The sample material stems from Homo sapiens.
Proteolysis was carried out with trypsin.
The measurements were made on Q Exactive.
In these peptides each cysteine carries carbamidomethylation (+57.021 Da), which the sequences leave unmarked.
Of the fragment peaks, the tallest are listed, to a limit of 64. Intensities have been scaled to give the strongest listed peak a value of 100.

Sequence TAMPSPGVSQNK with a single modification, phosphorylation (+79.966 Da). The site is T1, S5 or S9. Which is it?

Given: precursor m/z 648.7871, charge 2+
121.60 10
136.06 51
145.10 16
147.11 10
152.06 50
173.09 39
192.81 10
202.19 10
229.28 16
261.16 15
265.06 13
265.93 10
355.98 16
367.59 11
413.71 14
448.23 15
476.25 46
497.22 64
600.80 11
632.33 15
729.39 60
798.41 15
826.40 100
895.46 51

Assigned site S5: TAMPS[+79.9663]PGVSQNK. Supporting ion data: b2 at 173.09 and y9 2+ at 497.22. Fit: S5, not T1. y4 at 476.25, y6 at 632.33 and y7 at 729.39 will fit S5 but will not fit S9.

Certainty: 0.99
Ions assigned:
* 145.10 = a2
* 147.11 = y1
* 173.09 = b2
* 261.16 = y2
* 265.06 = int PS[+79.9663]
* 448.23 = y9-H3PO4 2+
* 476.25 = y4
* 497.22 = y9 2+
* 632.33 = y6
* 729.39 = y7
* 798.41 = y8-H3PO4
* 895.46 = y9-H3PO4